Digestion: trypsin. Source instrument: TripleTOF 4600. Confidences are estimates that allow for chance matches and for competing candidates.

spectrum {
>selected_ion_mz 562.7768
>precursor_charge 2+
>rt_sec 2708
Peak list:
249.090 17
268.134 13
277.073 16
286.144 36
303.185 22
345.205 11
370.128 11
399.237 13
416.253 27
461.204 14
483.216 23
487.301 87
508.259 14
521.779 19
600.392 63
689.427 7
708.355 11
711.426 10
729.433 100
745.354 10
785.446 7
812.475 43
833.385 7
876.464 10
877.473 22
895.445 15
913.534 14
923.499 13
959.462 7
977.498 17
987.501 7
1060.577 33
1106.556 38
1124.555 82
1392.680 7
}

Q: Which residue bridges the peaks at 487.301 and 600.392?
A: Difference 113.091, in line with leucine or isoleucine (L/I) (residue mass 113.084).

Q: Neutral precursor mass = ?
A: 1123.539 Da, where the mass equals 2 times (m/z − 1.00728).

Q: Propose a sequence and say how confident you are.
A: {"M(+15.99)TM(+15.99)EIAIQR": "99%"}

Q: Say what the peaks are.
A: 249.090 b2, 399.237 y3-NH3, 487.301 y4, 600.392 y5, 711.426 y6-H2O, 729.433 y6, 876.464 y7, 977.498 y8, 1124.555 precursor

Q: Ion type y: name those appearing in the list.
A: y4, y5, y6, y7 and y8.